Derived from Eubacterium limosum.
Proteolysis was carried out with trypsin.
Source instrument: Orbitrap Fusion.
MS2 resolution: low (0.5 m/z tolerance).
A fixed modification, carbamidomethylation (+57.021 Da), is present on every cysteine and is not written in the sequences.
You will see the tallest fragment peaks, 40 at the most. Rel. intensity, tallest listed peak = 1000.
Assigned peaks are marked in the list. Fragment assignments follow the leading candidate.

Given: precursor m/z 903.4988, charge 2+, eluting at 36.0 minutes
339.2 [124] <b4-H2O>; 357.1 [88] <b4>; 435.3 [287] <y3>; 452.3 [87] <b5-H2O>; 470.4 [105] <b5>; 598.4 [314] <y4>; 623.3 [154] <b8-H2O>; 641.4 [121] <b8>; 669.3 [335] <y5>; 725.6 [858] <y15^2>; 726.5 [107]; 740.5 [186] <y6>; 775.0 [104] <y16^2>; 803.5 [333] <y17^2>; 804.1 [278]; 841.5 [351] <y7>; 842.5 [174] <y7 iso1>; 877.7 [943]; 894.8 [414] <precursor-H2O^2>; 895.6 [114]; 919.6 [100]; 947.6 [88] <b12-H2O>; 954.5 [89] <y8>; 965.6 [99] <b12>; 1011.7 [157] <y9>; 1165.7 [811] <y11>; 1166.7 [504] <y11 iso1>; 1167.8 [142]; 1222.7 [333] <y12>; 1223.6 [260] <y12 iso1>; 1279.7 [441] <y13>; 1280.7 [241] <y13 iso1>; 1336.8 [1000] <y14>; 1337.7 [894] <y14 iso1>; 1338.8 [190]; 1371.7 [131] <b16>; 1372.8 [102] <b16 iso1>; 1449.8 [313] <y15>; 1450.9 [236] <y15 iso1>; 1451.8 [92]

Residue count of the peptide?
Length: 19 residues.

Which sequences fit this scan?
SIGVIGGGPGGLTAAYFLR - confident

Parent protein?
NAD(P)-binding protein (PTZ04_05920, A0ABT5UP82), residues 194 to 212 (not unique: other genes encoding it, 2).

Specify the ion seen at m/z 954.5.
Ion: y8. m/z: 954.5. Corresponds to the last 8 residues (LTAAYFLR), charge 1+.